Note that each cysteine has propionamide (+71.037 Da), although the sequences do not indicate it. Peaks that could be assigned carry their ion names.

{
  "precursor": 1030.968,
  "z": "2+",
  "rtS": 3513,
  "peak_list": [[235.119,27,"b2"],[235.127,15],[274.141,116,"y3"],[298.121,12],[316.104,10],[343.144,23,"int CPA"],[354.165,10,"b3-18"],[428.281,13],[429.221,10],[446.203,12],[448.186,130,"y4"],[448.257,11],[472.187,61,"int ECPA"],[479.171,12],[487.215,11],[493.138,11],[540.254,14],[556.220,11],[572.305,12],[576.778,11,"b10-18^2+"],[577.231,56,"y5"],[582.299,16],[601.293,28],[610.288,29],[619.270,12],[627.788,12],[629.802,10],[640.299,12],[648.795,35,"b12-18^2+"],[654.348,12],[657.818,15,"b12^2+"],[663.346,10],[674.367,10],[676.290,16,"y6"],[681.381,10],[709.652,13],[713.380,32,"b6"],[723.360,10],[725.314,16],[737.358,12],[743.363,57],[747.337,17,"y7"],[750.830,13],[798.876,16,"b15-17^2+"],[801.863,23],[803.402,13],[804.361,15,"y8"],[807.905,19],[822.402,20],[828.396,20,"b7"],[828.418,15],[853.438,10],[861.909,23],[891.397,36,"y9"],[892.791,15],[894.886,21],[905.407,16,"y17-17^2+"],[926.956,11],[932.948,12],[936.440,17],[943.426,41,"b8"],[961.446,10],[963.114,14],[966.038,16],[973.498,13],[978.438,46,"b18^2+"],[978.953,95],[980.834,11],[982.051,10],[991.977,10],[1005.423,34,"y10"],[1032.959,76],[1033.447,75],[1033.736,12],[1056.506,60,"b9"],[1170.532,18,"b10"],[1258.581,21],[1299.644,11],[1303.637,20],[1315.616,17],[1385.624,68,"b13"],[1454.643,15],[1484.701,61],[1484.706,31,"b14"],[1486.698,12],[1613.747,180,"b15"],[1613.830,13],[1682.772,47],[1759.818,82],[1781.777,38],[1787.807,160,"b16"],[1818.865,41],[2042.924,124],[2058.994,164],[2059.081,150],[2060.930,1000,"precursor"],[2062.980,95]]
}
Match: HPHDIIDDINSGAVECPAS
Estimated probability: 99%
Theoretical neutral mass: 2059.9269 Da; Share of listed intensity explained: 55%; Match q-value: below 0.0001; Protein: Large ribosomal subunit protein uL11 (RPL12, P30050); Protein positions: 147-165; Organism: Homo sapiens; Residues whose order the peaks leave open: H1-P2, H3-I6, P17-A18

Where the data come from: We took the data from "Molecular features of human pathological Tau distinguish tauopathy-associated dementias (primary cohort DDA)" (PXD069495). Taxonomy: Homo sapiens. Conditions of this sample: material: cerebral cortex; clinical group: Alzheimer disease; extract: sarkosyl-insoluble fraction. Peptides were produced with trypsin as the protease. Source instrument: timsTOF Pro.